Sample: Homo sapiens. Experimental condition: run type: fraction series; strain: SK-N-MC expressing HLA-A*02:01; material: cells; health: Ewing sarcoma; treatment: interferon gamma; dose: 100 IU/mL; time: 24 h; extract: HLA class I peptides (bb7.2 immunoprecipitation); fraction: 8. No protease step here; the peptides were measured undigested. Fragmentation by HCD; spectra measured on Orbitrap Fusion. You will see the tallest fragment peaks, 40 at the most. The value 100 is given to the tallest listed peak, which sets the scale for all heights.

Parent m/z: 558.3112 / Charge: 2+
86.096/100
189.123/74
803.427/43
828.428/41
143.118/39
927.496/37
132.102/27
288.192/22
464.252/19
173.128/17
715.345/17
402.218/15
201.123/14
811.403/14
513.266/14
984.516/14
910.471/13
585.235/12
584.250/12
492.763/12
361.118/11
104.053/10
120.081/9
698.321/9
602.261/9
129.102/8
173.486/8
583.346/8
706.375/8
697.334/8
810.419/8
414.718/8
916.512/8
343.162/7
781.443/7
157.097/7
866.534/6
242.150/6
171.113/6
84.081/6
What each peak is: {"y1 +I": 132.10, "y2 +G": 189.12, "y3 +V": 288.19, "b2 +QL": 242.15, "b5 +MND": 602.26, "b6 +L": 715.35, "b7 +L": 828.43, "b8 +V": 927.50, "b9 +G": 984.52, "y2-18": 171.11, "b5-18": 584.25, "b5-17": 585.24, "b6-18": 697.33, "b6-17": 698.32, "b7-18": 810.42, "b7-17": 811.40, "b8-17": 910.47, "internal VG-28": 129.10, "internal VG": 157.10, "internal NDL": 343.16, "internal MND": 361.12, "imm(L/I)": 86.10, "imm(M)": 104.05}
Call: QLMNDLLVGI, 99%
Modifications: none
Error: +2.0 ppm
Share of listed intensity explained: 66%
From protein: tRNA (32-2'-O)-methyltransferase regulator THADA (THADA, Q6YHU6)
Location: 189-198
Precursor neutral mass: 1114.608 Da